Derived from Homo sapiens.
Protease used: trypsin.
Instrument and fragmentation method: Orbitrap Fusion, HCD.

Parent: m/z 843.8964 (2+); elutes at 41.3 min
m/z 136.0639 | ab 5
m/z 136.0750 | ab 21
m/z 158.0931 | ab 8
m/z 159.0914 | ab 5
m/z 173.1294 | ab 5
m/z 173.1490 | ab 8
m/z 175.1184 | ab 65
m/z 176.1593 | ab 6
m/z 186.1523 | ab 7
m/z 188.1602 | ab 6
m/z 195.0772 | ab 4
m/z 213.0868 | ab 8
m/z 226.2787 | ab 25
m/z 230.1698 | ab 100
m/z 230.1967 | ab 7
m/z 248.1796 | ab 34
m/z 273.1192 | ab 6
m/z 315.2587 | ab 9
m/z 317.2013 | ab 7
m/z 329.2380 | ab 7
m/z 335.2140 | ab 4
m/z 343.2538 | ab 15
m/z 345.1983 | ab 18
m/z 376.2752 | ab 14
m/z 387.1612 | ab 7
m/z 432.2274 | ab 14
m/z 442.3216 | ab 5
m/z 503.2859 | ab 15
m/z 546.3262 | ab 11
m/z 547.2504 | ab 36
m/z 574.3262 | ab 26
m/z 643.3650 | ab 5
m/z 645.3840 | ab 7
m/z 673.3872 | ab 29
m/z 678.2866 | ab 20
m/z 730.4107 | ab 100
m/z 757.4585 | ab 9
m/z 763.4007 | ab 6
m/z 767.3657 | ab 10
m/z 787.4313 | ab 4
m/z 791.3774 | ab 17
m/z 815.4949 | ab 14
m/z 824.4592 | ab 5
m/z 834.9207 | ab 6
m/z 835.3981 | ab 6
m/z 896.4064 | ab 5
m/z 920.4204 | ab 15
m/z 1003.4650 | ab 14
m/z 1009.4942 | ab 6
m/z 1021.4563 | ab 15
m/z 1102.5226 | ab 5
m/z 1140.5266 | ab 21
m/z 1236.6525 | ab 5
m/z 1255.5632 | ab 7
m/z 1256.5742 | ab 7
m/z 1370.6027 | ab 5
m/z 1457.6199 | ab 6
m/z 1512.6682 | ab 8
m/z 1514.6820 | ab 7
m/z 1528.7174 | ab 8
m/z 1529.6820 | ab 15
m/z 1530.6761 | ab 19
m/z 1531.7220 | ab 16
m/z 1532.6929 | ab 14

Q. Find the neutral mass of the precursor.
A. Taking the proton mass 1.00728 off the m/z and then multiplying by 2 gives 1685.778 Da.

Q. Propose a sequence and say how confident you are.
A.
1) (+229.16)-SDDMIETVYNDR | 99%

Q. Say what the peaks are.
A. 136.0750 -> immonium Y; 158.0931 -> y1-NH3+; 175.1184 -> y1+; 230.1698 -> whole tag; 273.1192 -> y2-NH3+; 317.2013 -> b1+; 387.1612 -> y3-NH3+; 432.2274 -> b2+; 547.2504 -> b3+; 678.2866 -> b4+; 767.3657 -> y6+; 791.3774 -> b5+; 896.4064 -> y7+; 920.4204 -> b6+; 1003.4650 -> b7-H2O+; 1009.4942 -> y8+; 1102.5226 -> b8-H2O+; 1140.5266 -> y9+; 1255.5632 -> y10+; 1256.5742 -> y10+ 13C; 1512.6682 -> b11+

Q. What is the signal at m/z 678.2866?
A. The peak at m/z 678.2866 is the ion b4+, which here means the first 4 residues (SDDM), charge 1+.

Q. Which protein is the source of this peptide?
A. Rho guanine nucleotide exchange factor 10 (ARHGEF10, O15013), residues 644 to 655.

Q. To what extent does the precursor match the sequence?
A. Theory gives m/z 843.8958; the error is then +0.8 ppm.